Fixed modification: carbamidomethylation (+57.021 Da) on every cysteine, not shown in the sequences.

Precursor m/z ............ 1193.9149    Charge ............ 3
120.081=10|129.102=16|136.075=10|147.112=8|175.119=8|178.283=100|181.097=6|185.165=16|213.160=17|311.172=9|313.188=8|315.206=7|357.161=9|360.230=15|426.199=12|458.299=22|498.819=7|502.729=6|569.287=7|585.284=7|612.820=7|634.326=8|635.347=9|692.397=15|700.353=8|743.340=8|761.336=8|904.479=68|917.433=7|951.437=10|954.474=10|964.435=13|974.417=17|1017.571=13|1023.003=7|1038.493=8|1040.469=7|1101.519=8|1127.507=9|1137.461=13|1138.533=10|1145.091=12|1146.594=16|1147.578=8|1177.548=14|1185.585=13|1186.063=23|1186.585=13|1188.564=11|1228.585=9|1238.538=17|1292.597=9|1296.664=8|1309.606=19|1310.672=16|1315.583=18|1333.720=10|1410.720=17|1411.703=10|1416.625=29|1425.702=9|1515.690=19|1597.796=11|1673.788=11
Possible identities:
#1 LVFIDEKSDGFVYCPVNDATYEIPDFSPTIK [0.90]
Calculated monoisotopic mass: 3578.7167 Da
Mass error: +1.7 ppm
Backbone bonds with an ion: 10 of 30
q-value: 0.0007
Protein: WD repeat-containing protein 19 (Wdr19, Q3UGF1)
Position in protein: 529-559
Observed mass: 3578.723 Da
Order not fixed by the main ion series: L1-V2, I4-C14, P15-A19, T20-Y21, P24-D25, F26-S27, P28-I30
Peak identities:
y8: 904.479
y4: 458.299
b2: 213.160
y12: 1410.720
y10: 1146.594
y1-H2O: 129.102
a2: 185.165
b3: 360.230
y6: 692.397
y9: 1017.571
int PVND: 426.199
b14: 1673.788
immonium F: 120.081
immonium Y: 136.075
int CPV: 357.161
b20-NH3(2+): 1127.507
int PVN: 311.172
y1: 147.112

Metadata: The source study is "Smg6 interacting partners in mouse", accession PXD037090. In terms of species, the sample is from Mus musculus. Recorded for this sample: material: chromatoid body from testis; genotype: control (Smg6 floxed, Ngn3-Cre negative); extract: DDX4 immunoprecipitation (chromatoid body isolation). The peptides result from digestion with trypsin. Spectra were acquired by HCD fragmentation; the instrument was LTQ Orbitrap Elite.